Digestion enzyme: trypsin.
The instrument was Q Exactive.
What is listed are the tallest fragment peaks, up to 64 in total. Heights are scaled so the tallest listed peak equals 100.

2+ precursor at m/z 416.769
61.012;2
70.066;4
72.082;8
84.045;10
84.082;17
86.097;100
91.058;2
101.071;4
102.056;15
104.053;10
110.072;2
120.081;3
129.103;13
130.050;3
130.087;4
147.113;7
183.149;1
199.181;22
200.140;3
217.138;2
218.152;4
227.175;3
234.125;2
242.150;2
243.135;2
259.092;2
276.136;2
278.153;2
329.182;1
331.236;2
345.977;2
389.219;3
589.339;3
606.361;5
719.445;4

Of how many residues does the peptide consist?
Number of residues: 7.

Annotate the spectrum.
147.11: y1, 218.15: y2, 331.24: y3, 606.36: y5, 719.45: y6, 227.18: b2, 129.10: y1-H2O, 130.09: y1-NH3, 200.14: y2-H2O, 589.34: y5-NH3, 199.18: a2, 242.15: int. LQ, 276.14: int. QF, 389.22: int. LQF, 84.05: imm. Q-NH3, 84.08: imm. K-NH3, 86.10: imm. L/I, 101.07: imm. Q, 120.08: imm. F

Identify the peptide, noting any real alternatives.
1) LLQFLAK: confident

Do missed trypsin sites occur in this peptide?
Missed cleavages: none.

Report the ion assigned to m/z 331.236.
The peak at m/z 331.236 is y3: the last 3 residues (LAK), charge 1+.